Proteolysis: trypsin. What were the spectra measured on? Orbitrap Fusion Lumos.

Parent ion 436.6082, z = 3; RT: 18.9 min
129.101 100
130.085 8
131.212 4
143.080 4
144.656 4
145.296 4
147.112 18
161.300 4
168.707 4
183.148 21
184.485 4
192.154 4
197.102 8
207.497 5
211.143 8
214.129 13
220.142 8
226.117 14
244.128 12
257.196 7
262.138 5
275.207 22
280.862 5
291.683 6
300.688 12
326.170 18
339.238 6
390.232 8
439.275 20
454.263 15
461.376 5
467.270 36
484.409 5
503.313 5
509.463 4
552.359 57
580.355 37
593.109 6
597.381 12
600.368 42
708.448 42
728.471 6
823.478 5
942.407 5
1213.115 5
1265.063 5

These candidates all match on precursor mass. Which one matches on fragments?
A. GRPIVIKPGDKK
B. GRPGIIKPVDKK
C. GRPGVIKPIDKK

Answer: C
b and y ions matched to peaks: 4 for A, 4 for B and 10 for C.

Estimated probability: 99%
Fragment ions:
* 147.112 = y1+
* 275.207 = y2+
* 390.232 = y3+
* 503.313 = y4+
* 600.368 = y5+
* 300.688 = y5++
* 214.129 = b2+
* 467.270 = b5+
* 580.355 = b6+
* 708.448 = b7+
* 129.101 = y1-H2O+
* 130.085 = y1-NH3+
* 257.196 = y2-H2O+
* 291.683 = y5-H2O++
* 197.102 = b2-NH3+
* 439.275 = a5+
* 552.359 = a6+
* 183.148 = internal PI-CO
* 211.143 = internal PI
* 244.128 = internal DK
* 326.170 = internal PID
* 339.238 = internal IKP
* 454.263 = internal KPID